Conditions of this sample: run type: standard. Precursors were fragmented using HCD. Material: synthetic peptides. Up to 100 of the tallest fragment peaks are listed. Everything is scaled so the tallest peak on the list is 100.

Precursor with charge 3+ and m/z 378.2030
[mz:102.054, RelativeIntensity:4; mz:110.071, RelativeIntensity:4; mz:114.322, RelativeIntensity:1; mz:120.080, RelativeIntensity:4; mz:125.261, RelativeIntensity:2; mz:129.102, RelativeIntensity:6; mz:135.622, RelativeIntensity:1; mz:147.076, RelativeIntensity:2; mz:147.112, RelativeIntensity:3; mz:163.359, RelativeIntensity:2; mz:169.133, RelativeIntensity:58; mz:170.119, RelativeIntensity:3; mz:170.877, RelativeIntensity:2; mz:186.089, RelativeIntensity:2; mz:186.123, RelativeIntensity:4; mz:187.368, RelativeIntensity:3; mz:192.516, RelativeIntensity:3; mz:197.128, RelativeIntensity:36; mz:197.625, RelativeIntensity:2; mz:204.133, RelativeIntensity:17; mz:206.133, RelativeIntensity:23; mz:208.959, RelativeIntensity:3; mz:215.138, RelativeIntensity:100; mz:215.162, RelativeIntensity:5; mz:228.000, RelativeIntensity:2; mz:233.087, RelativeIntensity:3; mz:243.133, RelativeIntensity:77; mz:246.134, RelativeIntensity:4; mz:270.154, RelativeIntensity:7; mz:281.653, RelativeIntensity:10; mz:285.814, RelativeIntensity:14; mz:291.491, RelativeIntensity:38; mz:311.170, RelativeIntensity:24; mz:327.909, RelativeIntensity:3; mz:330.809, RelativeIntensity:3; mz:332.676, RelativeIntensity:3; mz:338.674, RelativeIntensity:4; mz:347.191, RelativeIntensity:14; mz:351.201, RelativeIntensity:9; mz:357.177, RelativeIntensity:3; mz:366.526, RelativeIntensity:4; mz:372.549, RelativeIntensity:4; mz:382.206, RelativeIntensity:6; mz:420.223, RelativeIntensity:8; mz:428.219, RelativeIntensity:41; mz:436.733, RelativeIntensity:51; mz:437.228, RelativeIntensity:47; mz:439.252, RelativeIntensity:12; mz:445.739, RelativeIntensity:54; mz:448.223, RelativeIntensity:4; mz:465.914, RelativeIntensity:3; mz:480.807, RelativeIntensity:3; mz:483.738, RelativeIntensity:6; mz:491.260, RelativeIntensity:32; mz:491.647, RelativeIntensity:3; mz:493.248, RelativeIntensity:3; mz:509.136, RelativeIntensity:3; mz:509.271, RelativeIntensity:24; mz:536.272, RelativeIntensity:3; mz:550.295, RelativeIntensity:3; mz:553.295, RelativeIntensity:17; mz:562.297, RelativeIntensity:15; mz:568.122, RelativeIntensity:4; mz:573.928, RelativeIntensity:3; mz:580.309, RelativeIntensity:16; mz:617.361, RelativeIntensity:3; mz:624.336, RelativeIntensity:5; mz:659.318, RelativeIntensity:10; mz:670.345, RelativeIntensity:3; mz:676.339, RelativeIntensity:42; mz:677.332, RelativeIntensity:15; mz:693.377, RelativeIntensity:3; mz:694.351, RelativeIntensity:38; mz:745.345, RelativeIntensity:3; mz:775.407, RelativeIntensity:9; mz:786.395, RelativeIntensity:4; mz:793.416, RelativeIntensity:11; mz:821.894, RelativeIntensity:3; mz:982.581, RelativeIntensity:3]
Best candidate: LEPVNAASFGK (99%)
PTMs: none | Chemical formula: C51H81N13O16 | Monoisotopic mass: 1131.5924 Da | Matched intensity: 74% | Backbone bonds with an ion: 8 of 10 | Measured neutral mass: 1131.587 Da | Residues whose order the peaks leave open: L1-E2, A7-S8
Peak identities: y1 (147.11); y2 (204.13); y3 (351.20); y5 (509.27); y6 (580.31); y7 (694.35); y8 (793.42); y9(2+) (445.74); b2 (243.13); b4 (439.25); b5 (553.30); b6 (624.34); y1-H2O (129.10); y2-H2O (186.12); y4-H2O (420.22); y5-H2O (491.26); y5-H2O(2+) (246.13); y6-H2O (562.30); y6-H2O(2+) (281.65); y7-H2O (676.34); y7-NH3 (677.33); y7-H2O(2+) (338.67); y8-H2O (775.41); y9-H2O(2+) (436.73); y9-NH3(2+) (437.23); b5-NH3 (536.27); a2 (215.14); PV-CO internal (169.13); PV internal (197.13); PVN internal (311.17); PVNA internal (382.21); imm. E (102.05); imm. F (120.08)